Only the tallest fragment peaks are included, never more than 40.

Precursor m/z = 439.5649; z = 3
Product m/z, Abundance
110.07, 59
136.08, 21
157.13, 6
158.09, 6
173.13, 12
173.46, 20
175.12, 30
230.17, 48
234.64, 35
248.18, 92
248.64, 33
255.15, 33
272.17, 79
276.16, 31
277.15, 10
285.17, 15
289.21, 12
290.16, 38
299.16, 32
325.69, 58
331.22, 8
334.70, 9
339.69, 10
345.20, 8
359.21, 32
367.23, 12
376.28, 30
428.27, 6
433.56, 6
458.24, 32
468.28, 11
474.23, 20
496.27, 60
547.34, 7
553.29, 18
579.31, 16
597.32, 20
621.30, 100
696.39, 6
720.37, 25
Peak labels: y_1 +R (175.12) | y_2 +P (272.17) | y_4 +GE (458.24) | y_5 +Y (621.30) | y_6 +V (720.37) | b_1 +[TMT6plex]-E (359.21) | b_2 +H (496.27) | b_2 2+ (248.64) | b_3 +T (597.32) | b_3 2+ (299.16) | b_4 +V (696.39) | y_1-NH3 (158.09) | y_2-NH3 (255.15) | b_3-H2O (579.31) | b_3-H2O 2+ (290.16) | b_4-H2O 2+ (339.69) | a_1 (331.22) | a_2 (468.28) | p-H2O 3+ (433.56) | imm. H (110.07) | imm. Y (136.08) | tag ion (230.17)
Plausible peptides:
* [TMT6plex]-EHTVYGEPR [firm]
Modifications: a TMT 6/10/11-plex tag on the N-terminus
Chemical formula: C55[13C]4H90N15[15N]O18
Calculated monoisotopic mass: 1315.6724 Da
Error: +0.4 ppm
Backbone bonds with an ion: 7 of 8
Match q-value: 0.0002
Protein match: Melanoma-associated antigen 4 (MAGEA4, P43358)

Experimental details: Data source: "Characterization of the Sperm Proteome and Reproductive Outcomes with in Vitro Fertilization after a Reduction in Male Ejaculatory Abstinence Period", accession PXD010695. Sample from Homo sapiens. Digestion protease: trypsin. Run on Orbitrap Fusion, fragmented with HCD.